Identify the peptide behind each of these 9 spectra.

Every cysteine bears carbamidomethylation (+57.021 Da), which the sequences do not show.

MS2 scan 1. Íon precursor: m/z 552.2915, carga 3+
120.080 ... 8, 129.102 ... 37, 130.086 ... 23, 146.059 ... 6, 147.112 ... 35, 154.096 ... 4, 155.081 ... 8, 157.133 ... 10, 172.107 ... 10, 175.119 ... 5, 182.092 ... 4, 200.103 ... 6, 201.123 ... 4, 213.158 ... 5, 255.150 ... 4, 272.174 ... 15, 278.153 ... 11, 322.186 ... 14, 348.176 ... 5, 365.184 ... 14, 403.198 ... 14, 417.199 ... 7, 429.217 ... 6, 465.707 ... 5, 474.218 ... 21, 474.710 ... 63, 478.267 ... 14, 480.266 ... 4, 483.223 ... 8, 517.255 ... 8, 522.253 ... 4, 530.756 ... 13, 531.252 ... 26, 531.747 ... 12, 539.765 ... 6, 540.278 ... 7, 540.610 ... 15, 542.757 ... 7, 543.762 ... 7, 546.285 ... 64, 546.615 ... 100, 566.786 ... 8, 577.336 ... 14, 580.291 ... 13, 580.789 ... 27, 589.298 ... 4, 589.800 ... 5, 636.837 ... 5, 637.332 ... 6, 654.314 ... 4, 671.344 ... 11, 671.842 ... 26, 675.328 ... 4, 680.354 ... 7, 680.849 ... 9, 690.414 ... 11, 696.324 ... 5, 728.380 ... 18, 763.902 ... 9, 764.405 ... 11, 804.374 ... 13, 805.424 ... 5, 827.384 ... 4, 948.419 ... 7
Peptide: QALERDHDIVLSMK 99%
Share of listed intensity explained: 76%
Protein match: Fatty acid synthase (fasn-1, P91871)
Taxon: Caenorhabditis elegans
Peak labels:
- y1, 147.112
- y2, 278.153
- y3, 365.184
- y4, 478.267
- y5, 577.336
- y6, 690.414
- y11++, 671.842
- y12++, 728.380
- y13++, 763.902
- b2, 200.103
- b8++, 483.223
- b9++, 539.765
- b10++, 589.298
- y1-H2O, 129.102
- y1-NH3, 130.086
- b2-H2O, 182.092
- b6-NH3, 696.324
- b6-H2O++, 348.176
- b7-NH3++, 417.199
- b8-NH3, 948.419
- b8-H2O++, 474.218
- b8-NH3++, 474.710
- b9-H2O++, 530.756
- b9-NH3++, 531.252
- b10-H2O++, 580.291
- b10-NH3++, 580.789
- b11-H2O++, 636.837
- b11-NH3++, 637.332
- b12-H2O++, 680.354
- b12-NH3++, 680.849
- a2, 172.107
- precursor-H2O+++, 546.285
- precursor-NH3+++, 546.615
- int LS, 201.123
- int IV, 213.158
- b10++ M+1, 589.800
- y13++ M+1, 764.405

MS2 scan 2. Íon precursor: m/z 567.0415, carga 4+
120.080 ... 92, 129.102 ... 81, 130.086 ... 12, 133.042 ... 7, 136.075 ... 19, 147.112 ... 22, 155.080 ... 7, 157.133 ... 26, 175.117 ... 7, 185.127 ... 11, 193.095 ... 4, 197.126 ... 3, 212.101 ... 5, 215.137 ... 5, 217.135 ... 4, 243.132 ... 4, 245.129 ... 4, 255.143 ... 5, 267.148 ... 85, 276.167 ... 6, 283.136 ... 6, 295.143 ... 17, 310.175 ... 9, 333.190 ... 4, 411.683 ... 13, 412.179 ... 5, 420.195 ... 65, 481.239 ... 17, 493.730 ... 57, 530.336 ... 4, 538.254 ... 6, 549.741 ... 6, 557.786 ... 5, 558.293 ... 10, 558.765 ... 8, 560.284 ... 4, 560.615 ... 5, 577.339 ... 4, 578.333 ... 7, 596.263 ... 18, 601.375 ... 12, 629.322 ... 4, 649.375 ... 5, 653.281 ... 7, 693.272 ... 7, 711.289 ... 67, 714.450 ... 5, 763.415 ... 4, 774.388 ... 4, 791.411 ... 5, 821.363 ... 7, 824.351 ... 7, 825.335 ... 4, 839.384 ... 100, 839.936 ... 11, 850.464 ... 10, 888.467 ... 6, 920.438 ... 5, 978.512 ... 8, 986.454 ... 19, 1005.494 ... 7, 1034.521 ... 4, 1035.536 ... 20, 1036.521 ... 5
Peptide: ALELCPTHADSQNNLANIKR 90%
Share of listed intensity explained: 11%
Protein match: UDP-N-acetylglucosamine--peptide N-acetylglucosaminyltransferase (ogt-1, O18158)
Taxon: Caenorhabditis elegans
Peak labels:
- y1, 175.117
- y4, 530.336
- y5, 601.375
- y6, 714.450
- y14++, 791.411
- y15++, 839.936
- y15+++, 560.284
- b2, 185.127
- b12-H2O++, 653.281
- b15-NH3++, 824.351
- a2, 157.133
- imm. C(cam), 133.042
- y15+++ M+1, 560.615

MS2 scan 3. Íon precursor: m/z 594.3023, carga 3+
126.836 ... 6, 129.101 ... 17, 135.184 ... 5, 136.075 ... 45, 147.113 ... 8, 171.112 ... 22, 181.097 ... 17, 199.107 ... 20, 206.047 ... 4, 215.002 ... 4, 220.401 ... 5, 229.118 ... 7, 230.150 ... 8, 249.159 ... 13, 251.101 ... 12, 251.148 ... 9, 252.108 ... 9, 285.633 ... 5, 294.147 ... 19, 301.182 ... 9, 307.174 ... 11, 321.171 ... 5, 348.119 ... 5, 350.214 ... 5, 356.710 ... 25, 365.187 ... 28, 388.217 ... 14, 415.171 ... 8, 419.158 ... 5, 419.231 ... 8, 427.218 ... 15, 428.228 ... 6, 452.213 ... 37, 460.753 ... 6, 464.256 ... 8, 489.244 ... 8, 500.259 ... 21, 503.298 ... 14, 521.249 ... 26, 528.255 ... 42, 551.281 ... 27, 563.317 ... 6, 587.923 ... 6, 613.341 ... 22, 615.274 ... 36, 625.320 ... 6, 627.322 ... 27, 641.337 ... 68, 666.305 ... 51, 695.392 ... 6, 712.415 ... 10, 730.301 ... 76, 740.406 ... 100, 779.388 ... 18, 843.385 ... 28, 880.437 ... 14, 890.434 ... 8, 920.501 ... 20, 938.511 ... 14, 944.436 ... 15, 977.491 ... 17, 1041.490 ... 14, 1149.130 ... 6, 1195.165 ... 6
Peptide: IYNHLVPTIDYSAM[+15.9949]K 99%
Share of listed intensity explained: 86%
Peak labels:
- y1, 147.113
- y2, 294.147
- y3, 365.187
- y4, 452.213
- y5, 615.274
- y6, 730.301
- y7, 843.385
- y8, 944.436
- y9, 1041.490
- y9++, 521.249
- y11++, 627.322
- b4, 528.255
- b5, 641.337
- b5++, 321.171
- b6, 740.406
- b7++, 419.231
- b8, 938.511
- y1-H2O, 129.101
- y2-CH4SO, 230.150
- y4-CH4SO, 388.217
- y5-CH4SO, 551.281
- y6-CH4SO, 666.305
- y7-CH4SO, 779.388
- y8-CH4SO, 880.437
- y9-CH4SO, 977.491
- b8-H2O, 920.501
- b8-H2O++, 460.753
- a2, 249.159
- a4, 500.259
- a5, 613.341
- a6, 712.415
- int PT-CO, 171.112
- int PT-H2O, 181.097
- int PT, 199.107
- int ID, 229.118
- int YS, 251.101
- int HL, 251.148
- int NH, 252.108
- int HLV, 350.214
- int YNH, 415.171
- int PTID, 427.218
- int NHLV, 464.256
- imm. Y, 136.075

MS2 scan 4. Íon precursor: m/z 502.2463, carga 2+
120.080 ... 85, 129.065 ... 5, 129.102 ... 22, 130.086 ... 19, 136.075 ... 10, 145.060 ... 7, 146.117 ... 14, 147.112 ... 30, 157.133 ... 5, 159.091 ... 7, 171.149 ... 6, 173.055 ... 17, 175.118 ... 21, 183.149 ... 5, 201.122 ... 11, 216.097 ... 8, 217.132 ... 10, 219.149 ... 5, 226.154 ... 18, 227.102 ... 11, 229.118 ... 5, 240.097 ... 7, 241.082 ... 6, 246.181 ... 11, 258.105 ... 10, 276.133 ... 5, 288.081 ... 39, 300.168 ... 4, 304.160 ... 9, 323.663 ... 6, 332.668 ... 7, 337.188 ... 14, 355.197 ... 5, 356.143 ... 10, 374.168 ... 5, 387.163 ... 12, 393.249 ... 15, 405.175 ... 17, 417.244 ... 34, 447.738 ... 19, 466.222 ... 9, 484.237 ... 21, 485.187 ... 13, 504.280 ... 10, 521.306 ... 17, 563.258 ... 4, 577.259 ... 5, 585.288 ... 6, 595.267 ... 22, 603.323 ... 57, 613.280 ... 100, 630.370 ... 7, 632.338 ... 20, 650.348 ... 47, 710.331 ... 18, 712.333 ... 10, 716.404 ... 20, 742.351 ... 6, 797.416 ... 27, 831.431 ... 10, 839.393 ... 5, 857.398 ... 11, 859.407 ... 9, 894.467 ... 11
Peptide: DGDLWIER 99%
Share of listed intensity explained: 22%
Protein match: Ubiquitin-fold modifier-conjugating enzyme 1 (ufc-1, Q03598)
Taxon: Caenorhabditis elegans
Peak labels:
- y1, 175.118
- y2, 304.160
- y3, 417.244
- y4, 603.323
- y5, 716.404
- y6, 831.431
- b2, 173.055
- b3, 288.081
- a2, 145.060
- imm. W, 159.091

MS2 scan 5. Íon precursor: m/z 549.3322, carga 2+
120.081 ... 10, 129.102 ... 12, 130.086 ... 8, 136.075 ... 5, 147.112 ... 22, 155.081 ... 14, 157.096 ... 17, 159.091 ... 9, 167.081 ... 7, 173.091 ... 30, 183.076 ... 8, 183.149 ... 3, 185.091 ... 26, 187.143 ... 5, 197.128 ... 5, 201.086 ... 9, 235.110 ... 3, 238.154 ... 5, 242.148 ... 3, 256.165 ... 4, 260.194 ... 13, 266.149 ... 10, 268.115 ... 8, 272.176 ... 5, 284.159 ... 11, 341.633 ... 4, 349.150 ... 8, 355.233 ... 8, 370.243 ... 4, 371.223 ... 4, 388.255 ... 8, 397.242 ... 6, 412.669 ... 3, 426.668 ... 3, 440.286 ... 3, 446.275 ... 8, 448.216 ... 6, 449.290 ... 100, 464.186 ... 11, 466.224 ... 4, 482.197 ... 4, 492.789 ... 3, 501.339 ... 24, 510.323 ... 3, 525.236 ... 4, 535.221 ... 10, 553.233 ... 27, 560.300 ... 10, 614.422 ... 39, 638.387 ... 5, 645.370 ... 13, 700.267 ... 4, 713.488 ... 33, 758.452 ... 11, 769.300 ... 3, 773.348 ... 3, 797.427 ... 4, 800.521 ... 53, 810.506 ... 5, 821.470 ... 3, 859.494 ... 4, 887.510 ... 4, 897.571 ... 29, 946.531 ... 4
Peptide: EAPSVLLQLK 99%
Share of listed intensity explained: 69%
Protein match: FANCD2 (fcd-2, Q9U2H4)
Taxon: Caenorhabditis elegans
Peak labels:
- y1, 147.112
- y2, 260.194
- y3, 388.255
- y4, 501.339
- y5, 614.422
- y6, 713.488
- y7, 800.521
- y8, 897.571
- y8++, 449.290
- b2, 201.086
- y1-H2O, 129.102
- y1-NH3, 130.086
- y3-H2O, 370.243
- y3-NH3, 371.223
- y8-H2O++, 440.286
- b2-H2O, 183.076
- b5-H2O, 466.224
- a2, 173.091
- int PS-CO, 157.096
- int PS-H2O, 167.081
- int PS, 185.091
- int LQ, 242.148
- int PSV-H2O, 266.149
- int PSV, 284.159
- int LLQ, 355.233
- int PSVL, 397.242
- int PSVLL, 510.323
- int PSVLLQ, 638.387

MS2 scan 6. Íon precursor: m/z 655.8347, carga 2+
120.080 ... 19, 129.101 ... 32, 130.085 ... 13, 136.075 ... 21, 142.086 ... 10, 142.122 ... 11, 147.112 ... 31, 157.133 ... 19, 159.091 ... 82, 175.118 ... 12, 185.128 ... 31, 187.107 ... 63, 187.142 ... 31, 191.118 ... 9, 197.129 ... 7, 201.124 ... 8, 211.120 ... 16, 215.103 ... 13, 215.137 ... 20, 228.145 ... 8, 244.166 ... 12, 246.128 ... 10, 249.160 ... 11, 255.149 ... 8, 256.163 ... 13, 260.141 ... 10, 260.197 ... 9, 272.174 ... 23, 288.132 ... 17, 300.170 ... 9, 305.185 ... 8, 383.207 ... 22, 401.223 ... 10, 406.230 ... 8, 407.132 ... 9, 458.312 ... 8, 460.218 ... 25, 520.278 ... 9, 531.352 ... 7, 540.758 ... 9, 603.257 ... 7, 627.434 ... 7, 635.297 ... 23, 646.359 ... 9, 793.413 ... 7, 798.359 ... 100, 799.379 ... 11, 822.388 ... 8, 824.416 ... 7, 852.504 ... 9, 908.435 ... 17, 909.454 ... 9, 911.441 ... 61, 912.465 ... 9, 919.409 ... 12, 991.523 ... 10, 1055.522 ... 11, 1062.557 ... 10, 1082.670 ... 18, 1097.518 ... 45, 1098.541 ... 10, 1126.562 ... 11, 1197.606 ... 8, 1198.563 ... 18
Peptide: IAAFDM[+15.9949]DGTLIK 99%
Share of listed intensity explained: 20%
Protein match: Uncharacterized protein F21D5.5 (F21D5.5, Q19683)
Taxon: Caenorhabditis elegans
Peak labels:
- y1, 147.112
- y2, 260.197
- y5, 531.352
- y7, 793.413
- y8, 908.435
- y9, 1055.522
- y10, 1126.562
- y11, 1197.606
- b2, 185.128
- b3, 256.163
- y1-H2O, 129.101
- y1-NH3, 130.085
- a2, 157.133
- imm. F, 120.080

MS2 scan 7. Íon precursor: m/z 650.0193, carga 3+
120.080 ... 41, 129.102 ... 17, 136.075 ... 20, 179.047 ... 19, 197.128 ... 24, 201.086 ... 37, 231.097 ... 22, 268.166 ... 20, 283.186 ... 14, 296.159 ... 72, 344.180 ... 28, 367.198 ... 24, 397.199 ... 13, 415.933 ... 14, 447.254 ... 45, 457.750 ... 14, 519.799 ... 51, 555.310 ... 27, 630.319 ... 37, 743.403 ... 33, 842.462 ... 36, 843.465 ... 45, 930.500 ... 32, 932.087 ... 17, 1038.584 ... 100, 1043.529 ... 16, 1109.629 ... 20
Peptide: [-17.0265]-QLAAETELAPVVLSTSHAK 90%
Share of listed intensity explained: 62%
Protein match: Transaldolase (tald-1, Q966C7)
Taxon: Caenorhabditis elegans
Peak labels:
- y6, 630.319
- y7, 743.403
- y8, 842.462
- y10, 1038.584
- y10++, 519.799
- y11, 1109.629
- b3, 296.159
- b4, 367.198
- y1-H2O, 129.102
- a2, 197.128
- a3, 268.166
- int AE, 201.086
- int ET, 231.097
- int TEL, 344.180

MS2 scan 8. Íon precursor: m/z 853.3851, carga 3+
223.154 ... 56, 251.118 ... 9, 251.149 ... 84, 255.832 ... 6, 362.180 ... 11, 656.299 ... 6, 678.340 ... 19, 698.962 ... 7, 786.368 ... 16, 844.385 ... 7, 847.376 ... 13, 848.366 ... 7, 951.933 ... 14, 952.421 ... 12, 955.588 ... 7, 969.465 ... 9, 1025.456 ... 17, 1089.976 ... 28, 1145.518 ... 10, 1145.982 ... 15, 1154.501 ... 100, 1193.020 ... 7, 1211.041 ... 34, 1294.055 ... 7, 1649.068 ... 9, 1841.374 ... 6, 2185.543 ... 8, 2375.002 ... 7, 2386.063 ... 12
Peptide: HLEEFSEDTDRTENSVYSPFR 90%
Share of listed intensity explained: 78%
Protein match: Dynein axonemal light chain 1 (ccep-97, O16366)
Taxon: Caenorhabditis elegans
Peak labels:
- y8, 969.465
- y11++, 678.340
- y13++, 786.368
- y16++, 951.933
- y17++, 1025.456
- y18++, 1089.976
- y19++, 1154.501
- y20++, 1211.041
- b2, 251.149
- b5, 656.299
- y19-NH3++, 1145.982
- b3-H2O, 362.180
- a2, 223.154
- precursor-H2O+++, 847.376

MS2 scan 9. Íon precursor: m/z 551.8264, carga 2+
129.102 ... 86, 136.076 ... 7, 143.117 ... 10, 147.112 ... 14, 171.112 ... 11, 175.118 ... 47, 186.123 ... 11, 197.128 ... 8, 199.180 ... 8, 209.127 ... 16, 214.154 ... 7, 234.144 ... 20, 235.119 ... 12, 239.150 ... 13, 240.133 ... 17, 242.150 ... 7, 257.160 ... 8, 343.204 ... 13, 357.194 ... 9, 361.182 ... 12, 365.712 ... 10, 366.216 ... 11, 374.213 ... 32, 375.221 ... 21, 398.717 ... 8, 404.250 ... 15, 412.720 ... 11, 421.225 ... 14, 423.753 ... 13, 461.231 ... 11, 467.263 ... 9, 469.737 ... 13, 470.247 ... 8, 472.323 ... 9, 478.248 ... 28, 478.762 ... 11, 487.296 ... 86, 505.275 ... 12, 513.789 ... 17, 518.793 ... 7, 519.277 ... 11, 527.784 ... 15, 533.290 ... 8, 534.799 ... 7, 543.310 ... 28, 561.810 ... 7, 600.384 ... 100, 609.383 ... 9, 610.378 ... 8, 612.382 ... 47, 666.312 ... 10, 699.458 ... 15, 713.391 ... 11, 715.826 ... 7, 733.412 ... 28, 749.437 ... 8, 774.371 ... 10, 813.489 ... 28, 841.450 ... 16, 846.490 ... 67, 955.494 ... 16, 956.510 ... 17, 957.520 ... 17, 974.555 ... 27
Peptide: KQLSLEGLSK 99%
Share of listed intensity explained: 30%
Protein match: proline--tRNA ligase (pars-1, Q22620)
Taxon: Caenorhabditis elegans
Peak labels:
- y1, 147.112
- y2, 234.144
- y4, 404.250
- y5, 533.290
- y7, 733.412
- y8, 846.490
- y8++, 423.753
- y9, 974.555
- b2, 257.160
- y1-H2O, 129.102
- y9-NH3, 957.520
- b2-H2O, 239.150
- b2-NH3, 240.133
- precursor-NH3++, 543.310

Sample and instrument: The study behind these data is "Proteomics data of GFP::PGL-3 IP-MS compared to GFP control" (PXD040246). Taxon: Caenorhabditis elegans. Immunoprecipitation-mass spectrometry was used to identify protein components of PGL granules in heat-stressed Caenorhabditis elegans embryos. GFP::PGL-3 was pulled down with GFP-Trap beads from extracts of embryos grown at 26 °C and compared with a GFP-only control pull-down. Sample details: material: embryos; treatment: heat stress (26 °C); extract: GFP-Trap immunoprecipitation. The proteins underwent trypsin digestion. The fragmentation method was HCD, and the measurements were made on Orbitrap Exploris 480.